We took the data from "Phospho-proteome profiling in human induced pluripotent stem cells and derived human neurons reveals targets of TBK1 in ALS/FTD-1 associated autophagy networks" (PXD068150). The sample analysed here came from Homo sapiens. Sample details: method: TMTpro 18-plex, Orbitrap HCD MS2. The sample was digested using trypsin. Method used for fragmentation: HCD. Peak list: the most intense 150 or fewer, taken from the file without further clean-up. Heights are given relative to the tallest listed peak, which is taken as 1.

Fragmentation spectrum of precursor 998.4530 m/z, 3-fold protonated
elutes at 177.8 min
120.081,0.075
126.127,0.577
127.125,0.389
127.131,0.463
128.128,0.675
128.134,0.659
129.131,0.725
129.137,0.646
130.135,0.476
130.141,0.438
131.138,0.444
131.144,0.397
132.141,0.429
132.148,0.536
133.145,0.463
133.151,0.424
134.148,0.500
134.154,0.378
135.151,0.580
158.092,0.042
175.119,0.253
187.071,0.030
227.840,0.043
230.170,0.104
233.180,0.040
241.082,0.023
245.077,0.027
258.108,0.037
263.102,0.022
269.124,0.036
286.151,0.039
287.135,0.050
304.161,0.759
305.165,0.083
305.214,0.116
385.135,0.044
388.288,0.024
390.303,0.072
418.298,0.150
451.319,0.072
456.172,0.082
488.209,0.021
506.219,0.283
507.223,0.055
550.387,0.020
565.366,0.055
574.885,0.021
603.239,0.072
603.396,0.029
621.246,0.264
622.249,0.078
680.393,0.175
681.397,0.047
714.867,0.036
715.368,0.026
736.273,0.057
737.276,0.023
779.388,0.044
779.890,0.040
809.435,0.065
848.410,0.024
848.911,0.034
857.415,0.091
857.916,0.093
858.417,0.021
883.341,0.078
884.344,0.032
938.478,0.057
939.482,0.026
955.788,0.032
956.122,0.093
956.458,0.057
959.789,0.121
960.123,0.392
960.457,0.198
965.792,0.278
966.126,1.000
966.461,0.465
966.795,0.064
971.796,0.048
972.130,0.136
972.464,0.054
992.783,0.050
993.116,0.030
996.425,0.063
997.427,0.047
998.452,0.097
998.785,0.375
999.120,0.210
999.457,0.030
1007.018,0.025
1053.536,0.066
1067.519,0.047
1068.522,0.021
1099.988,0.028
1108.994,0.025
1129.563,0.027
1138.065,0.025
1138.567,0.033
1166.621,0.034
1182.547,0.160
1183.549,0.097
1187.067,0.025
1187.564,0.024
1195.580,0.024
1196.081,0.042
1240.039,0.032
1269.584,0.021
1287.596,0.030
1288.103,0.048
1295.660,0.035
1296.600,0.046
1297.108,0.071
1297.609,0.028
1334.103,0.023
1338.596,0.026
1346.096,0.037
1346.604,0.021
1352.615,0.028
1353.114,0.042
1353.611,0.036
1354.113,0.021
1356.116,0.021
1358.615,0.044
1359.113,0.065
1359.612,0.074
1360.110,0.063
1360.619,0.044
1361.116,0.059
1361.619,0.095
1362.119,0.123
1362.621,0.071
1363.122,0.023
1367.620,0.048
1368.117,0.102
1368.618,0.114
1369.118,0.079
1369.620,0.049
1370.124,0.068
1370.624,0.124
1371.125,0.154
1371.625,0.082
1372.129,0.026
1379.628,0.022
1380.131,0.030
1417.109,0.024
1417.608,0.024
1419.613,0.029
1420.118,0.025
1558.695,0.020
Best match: [TMTpro]-LFDEEEDSS[Phospho]EK[TMTpro]LFDDSDER (confidence 90%); or [TMTpro]-LFDEEEDS[Phospho]SEK[TMTpro]LFDDSDER (confidence 10%)
These differ only in where the modification sits.
PTMs: a TMTpro tag on the N-terminus, phosphorylation on S9 and a TMTpro tag on K11
Formula: C112[13C]14H192N25[15N]4O52P
Precursor mass error: +0.4 ppm
Intensity explained: 69%
Bonds covered: 17 of 18
Protein match: 17S U2 SnRNP complex component HTATSF1 (HTATSF1, O43719)
Position in protein: 706-724
Protein's organism: Homo sapiens
Neutral mass: 2992.337 Da
Order not shown by the fragments: S16-D17
Marked peaks (first sequence): immonium F = 120.08; tag reporter = 126.13; tag reporter = 127.13; tag reporter = 127.13; tag reporter = 128.13; tag reporter = 128.13; tag reporter = 129.13; tag reporter = 129.14; tag reporter = 130.14; tag reporter = 130.14; tag reporter = 131.14; tag reporter = 131.14; tag reporter = 132.14; tag reporter = 132.15; tag reporter = 133.15; tag reporter = 133.15; tag reporter = 134.15; tag reporter = 134.15; tag reporter = 135.15; y1-NH3 = 158.09; y1 = 175.12; int(DE) = 245.08; int(FD) = 263.10; y2-H2O = 286.15; y2-NH3 = 287.14; y2 = 304.16; y2 13C = 305.17; tag ion = 305.21; a1 = 390.30; b1 = 418.30; y4-H2O = 488.21; y4 = 506.22; y4 13C = 507.22; b2 = 565.37; y5-H2O = 603.24; y5 = 621.25; y5 13C = 622.25; b3 = 680.39; b3 13C = 681.40; y9^2 = 714.87; y9^2 13C = 715.37; y6 = 736.27; y6 13C = 737.28; y10^2 = 779.39; y10^2 13C = 779.89; b4 = 809.44; y12-H3PO4^2 = 857.42; y12-H3PO4^2 13C = 857.92; y12-H3PO4^2 13C2 = 858.42; y7 = 883.34; y7 13C = 884.34; b5 = 938.48; b5 13C = 939.48; precursor-H3PO4^3 = 965.79; precursor-NH3^3 = 992.78; precursor-NH3^3 13C = 993.12; y8 = 996.43; y8 13C = 997.43; precursor^3 = 998.45; b12-H3PO4^2 = 1007.02; b6 = 1067.52; b6 13C = 1068.52; b14-H3PO4^2 = 1138.07; b14-H3PO4^2 13C = 1138.57; b7 = 1182.55; b7 13C = 1183.55; b15-H3PO4^2 = 1195.58; b15-H3PO4^2 13C = 1196.08; b8 = 1269.58; b17-H3PO4^2 = 1296.60; b17-H3PO4^2 13C = 1297.11; b17-H3PO4^2 13C2 = 1297.61; b9-H3PO4 = 1338.60